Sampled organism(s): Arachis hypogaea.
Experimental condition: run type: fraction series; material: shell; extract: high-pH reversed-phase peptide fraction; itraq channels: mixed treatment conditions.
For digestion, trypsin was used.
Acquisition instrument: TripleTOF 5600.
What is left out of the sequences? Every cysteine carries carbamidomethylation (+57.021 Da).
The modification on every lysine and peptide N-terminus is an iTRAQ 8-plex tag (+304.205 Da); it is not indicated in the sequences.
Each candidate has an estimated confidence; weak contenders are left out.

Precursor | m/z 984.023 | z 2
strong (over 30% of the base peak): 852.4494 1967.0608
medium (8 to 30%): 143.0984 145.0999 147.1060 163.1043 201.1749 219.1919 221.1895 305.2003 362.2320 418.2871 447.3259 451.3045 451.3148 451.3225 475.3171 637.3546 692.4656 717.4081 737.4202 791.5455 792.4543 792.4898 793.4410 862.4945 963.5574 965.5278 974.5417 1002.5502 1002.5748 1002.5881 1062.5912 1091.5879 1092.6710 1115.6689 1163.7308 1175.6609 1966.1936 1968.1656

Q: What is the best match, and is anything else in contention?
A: GLFDDLPLPEDK - 0.99

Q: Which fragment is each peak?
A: 852.45 -> b5 | 965.53 -> b6 | 1175.66 -> b8 | 1115.67 -> y7 | 737.42 -> b4 | 475.32 -> b2 | 792.45 -> y4 | 362.23 -> b1 | 451.31 -> y1 | 1002.57 -> y6 | 447.33 -> a2 | 1062.59 -> b7

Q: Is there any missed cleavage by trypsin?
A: No.

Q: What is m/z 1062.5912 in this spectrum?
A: What appears at m/z 1062.5912 is b7, namely the first 7 residues (GLFDDLP), charge 1+.